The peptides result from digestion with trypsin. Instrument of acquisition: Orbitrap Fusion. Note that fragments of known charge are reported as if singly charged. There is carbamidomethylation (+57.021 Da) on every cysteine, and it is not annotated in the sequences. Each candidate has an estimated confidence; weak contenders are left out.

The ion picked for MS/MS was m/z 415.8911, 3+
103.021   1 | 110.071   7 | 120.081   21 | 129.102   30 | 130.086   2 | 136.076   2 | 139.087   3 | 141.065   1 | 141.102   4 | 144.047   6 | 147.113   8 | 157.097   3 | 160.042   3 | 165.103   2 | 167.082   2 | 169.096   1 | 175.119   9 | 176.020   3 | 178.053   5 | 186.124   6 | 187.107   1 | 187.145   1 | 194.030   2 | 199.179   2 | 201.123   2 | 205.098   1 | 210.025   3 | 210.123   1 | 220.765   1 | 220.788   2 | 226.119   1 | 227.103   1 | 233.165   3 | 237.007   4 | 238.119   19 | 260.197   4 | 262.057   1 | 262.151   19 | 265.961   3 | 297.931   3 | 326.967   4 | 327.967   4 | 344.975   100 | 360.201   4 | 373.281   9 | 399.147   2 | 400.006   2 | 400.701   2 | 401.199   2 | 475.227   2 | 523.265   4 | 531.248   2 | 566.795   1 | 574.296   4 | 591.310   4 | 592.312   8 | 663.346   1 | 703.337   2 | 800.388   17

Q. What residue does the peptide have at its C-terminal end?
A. Arginine, symbol R.

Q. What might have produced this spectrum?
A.
* LFGKPEVDGQR (confident, 99%)

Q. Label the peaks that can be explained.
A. {"175.119": "y1", "360.201": "y3", "475.227": "y4", "238.119": "y4 2+", "574.296": "y5", "703.337": "y6", "800.388": "y7", "400.701": "y7 2+", "566.795": "y10 2+", "233.165": "a2", "120.081": "imm F"}

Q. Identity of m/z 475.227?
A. The peak at m/z 475.227 comes from y4, that is, the last 4 residues (DGQR), charge 1+.